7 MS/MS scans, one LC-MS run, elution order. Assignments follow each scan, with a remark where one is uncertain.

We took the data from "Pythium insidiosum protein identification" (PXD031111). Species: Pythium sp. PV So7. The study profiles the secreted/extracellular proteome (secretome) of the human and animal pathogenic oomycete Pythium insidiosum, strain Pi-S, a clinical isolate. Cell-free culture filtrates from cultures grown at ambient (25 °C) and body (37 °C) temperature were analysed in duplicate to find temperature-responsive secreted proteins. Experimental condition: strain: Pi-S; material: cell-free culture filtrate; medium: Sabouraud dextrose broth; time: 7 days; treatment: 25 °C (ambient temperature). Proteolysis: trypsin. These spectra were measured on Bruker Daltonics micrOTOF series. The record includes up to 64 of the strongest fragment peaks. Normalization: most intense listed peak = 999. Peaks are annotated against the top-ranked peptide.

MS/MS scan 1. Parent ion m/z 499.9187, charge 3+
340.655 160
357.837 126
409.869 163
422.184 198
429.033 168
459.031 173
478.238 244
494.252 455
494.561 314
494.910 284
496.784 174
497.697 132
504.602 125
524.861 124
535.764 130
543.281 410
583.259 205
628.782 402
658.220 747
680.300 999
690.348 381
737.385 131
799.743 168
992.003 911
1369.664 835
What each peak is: nothing assigned
Suggested sequence: not identified
Neutral mass: 1496.734 Da

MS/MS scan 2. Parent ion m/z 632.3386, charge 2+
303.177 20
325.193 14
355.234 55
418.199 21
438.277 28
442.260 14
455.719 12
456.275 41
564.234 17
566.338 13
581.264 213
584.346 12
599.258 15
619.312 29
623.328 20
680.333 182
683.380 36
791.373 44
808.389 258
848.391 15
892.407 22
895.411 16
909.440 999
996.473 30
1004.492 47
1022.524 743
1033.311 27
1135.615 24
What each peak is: 303.177 y(3); 418.199 y(4); 581.264 y(5); 680.333 y(6); 808.389 y(7); 909.440 y(8); 1022.524 y(9); 1135.615 y(10); 355.234 b(3); 456.275 b(4); 584.346 b(5); 564.234 y(5)-NH3; 791.373 y(7)-NH3; 892.407 y(8)-NH3; 438.277 b(4)-H2O; 566.338 b(5)-H2O; 623.328 parent-H2O 2+
Suggested sequence: [+57.0215]-ALITQVYDGAR
Probability: 85%
Mods: carbamidomethylation on the N-terminus | Bonds covered: 8 of 10 | Source protein: Transglutaminase elicitor (P43SY_010364, A0AAD5L8X1) | Neutral mass: 1262.663 Da

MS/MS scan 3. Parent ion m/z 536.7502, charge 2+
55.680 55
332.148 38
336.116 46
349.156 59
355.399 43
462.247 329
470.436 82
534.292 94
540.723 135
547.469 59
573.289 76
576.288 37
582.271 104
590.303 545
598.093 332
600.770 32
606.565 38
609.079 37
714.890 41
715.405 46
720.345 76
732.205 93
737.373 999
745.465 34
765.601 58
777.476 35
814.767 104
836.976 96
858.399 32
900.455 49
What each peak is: 349.156 y(2); 462.247 y(3); 590.303 y(4); 737.373 y(5); 336.116 b(3); 573.289 y(4)-NH3; 720.345 y(5)-NH3
Suggested sequence: DGYFQLC[+57.0215]R[+14.0157]
Probability: 90%
Mods: carbamidomethylation on C7 and methylation on R8 | Bonds covered: 4 of 7 | Source protein: Uncharacterized protein (P43SY_001270, A0AAD5M5M6) | Neutral mass: 1071.486 Da

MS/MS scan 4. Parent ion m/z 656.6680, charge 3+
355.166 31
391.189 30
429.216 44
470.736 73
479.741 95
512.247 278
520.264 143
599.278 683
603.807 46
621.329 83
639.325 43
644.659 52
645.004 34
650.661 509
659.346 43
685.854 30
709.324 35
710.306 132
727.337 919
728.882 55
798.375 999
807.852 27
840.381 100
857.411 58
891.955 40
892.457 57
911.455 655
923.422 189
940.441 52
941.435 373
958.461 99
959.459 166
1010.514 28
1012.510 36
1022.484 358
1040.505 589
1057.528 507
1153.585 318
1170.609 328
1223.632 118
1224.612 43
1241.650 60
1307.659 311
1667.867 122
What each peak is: nothing assigned
Suggested sequence: no peptide assigned
Neutral mass: 1966.982 Da

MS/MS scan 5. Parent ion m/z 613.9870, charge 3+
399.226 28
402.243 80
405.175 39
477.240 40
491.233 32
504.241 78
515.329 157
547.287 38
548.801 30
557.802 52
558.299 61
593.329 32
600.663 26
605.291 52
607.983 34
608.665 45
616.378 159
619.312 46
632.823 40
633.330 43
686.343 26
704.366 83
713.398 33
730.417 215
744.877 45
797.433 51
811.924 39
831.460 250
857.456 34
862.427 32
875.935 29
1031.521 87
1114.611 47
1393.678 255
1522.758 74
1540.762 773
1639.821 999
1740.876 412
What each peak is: 402.243 y(3); 515.329 y(4); 616.378 y(5); 730.417 y(6); 831.460 y(7); 1114.611 y(9); 557.802 y(9) 2+; 1393.678 y(11); 1540.762 y(12); 1639.821 y(13); 1740.876 y(14); 713.398 y(6)-NH3; 548.801 y(9)-H2O 2+; 1522.758 y(12)-H2O; 862.427 y(14)-NH3 2+; 607.983 parent-H2O 3+; 558.299 y(9) 2+ isotope
Suggested sequence: VTVFEQPWTNTLQVR and a sodium ion in place of a proton (+21.982 Da), position not fixed by the fragments
Probability: 90%
Source protein: AB hydrolase-1 domain-containing protein (P43SY_003478, A0AAD5LNI1) | Neutral mass: 1838.939 Da

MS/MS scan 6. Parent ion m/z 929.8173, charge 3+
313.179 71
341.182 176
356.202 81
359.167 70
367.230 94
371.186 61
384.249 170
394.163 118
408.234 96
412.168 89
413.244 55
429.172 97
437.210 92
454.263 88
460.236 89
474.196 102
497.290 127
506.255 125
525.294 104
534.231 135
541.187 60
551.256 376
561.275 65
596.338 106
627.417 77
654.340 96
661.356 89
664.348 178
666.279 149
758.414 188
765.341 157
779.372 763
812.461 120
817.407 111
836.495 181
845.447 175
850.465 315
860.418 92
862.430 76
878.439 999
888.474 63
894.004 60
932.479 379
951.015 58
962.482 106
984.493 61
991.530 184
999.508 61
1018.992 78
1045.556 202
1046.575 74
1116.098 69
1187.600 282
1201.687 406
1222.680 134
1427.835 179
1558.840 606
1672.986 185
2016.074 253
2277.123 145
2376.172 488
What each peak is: 932.479 y(7); 371.186 b(4); 779.372 b(15) 2+; 664.348 y(11)-NH3 2+; 836.495 b(8)-H2O
Suggested sequence: AADLLEKIEDGLSSDLLAFEAKYFK at M+1
Probability: 60%
Neutral mass: 2786.430 Da (M+1 peak)

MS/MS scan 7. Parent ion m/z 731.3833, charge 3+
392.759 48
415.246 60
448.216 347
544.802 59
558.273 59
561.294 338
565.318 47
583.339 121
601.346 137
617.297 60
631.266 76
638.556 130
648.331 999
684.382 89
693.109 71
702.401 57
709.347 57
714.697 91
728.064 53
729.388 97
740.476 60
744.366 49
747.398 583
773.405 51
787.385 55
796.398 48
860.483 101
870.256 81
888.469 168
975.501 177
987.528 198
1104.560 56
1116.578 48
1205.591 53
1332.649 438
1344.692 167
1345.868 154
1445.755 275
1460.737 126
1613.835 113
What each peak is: nothing assigned
Suggested sequence: unassigned
Neutral mass: 2191.128 Da